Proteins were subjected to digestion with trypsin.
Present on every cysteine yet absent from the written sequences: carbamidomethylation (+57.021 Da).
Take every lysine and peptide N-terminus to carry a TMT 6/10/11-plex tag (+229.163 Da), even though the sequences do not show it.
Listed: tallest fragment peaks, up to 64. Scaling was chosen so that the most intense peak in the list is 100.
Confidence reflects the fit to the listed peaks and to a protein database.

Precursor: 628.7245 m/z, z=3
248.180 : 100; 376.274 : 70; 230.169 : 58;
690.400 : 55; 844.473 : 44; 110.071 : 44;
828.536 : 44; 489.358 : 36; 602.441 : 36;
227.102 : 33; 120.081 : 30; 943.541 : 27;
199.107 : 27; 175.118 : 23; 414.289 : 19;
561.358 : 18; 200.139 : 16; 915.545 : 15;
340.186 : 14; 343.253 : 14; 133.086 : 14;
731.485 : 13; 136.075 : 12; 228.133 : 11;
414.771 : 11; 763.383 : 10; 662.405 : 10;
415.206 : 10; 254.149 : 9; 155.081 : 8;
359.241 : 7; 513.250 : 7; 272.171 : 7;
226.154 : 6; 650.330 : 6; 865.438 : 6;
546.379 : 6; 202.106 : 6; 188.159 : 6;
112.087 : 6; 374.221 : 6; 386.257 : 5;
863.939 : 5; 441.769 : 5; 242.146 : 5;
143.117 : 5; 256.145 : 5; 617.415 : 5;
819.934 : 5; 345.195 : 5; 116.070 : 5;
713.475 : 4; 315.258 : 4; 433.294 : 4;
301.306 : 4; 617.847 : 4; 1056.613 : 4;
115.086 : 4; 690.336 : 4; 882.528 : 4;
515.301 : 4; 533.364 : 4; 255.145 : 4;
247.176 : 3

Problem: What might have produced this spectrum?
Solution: LAFEPGVIPELLK (99%)

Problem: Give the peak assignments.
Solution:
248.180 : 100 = ?; 376.274 : 70 = y1; 230.169 : 58 = tag ion;
690.400 : 55 = b4; 844.473 : 44 = b6; 110.071 : 44 = ?;
828.536 : 44 = y5; 489.358 : 36 = y2; 602.441 : 36 = y3;
227.102 : 33 = internal EP; 120.081 : 30 = imm F; 943.541 : 27 = b7;
199.107 : 27 = internal EP-CO; 175.118 : 23 = ?; 414.289 : 19 = b2;
561.358 : 18 = b3; 200.139 : 16 = ?; 915.545 : 15 = a7;
340.186 : 14 = internal IPE; 343.253 : 14 = b1; 133.086 : 14 = ?;
731.485 : 13 = y4; 136.075 : 12 = ?; 228.133 : 11 = ?;
414.771 : 11 = y5 2+; 763.383 : 10 = ?; 662.405 : 10 = y10 2+;
415.206 : 10 = ?; 254.149 : 9 = internal PGV; 155.081 : 8 = internal PG;
359.241 : 7 = ?; 513.250 : 7 = ?; 272.171 : 7 = ?;
226.154 : 6 = ?; 650.330 : 6 = ?; 865.438 : 6 = ?;
546.379 : 6 = ?; 202.106 : 6 = ?; 188.159 : 6 = ?;
112.087 : 6 = ?; 374.221 : 6 = ?; 386.257 : 5 = ?;
863.939 : 5 = ?; 441.769 : 5 = ?; 242.146 : 5 = ?;
143.117 : 5 = ?; 256.145 : 5 = ?; 617.415 : 5 = ?;
819.934 : 5 = ?; 345.195 : 5 = ?; 116.070 : 5 = ?;
713.475 : 4 = y4-H2O; 315.258 : 4 = a1; 433.294 : 4 = ?;
301.306 : 4 = ?; 617.847 : 4 = ?; 1056.613 : 4 = ?;
115.086 : 4 = ?; 690.336 : 4 = ?; 882.528 : 4 = ?;
515.301 : 4 = ?; 533.364 : 4 = a3; 255.145 : 4 = ?;
247.176 : 3 = ?

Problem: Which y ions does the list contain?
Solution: y1, y2, y3, y4, y5 and y10.